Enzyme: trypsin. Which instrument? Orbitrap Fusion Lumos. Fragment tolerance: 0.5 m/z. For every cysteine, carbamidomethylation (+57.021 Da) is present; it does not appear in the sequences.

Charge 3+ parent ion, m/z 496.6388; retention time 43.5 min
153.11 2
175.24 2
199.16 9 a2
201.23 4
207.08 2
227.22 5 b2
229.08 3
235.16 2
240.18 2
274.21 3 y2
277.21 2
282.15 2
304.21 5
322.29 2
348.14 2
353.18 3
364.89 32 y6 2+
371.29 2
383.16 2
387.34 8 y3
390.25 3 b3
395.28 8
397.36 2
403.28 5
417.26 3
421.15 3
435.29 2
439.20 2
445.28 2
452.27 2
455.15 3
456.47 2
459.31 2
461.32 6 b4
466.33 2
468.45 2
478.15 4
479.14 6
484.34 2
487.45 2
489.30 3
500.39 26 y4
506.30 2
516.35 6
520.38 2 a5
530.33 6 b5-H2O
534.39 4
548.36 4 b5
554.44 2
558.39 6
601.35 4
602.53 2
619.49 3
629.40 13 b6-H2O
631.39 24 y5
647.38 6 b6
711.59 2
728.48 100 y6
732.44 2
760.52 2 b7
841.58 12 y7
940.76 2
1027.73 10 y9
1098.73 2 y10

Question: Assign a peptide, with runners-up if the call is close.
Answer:
  LIYASVLPMILVR - 0.99

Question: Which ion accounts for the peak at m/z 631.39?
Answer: Ion: y5. m/z: 631.39. Corresponds to the last 5 residues (MILVR), charge 1+.

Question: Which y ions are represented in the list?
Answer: y2, y3, y4, y5, y6, y7, y9 and y10.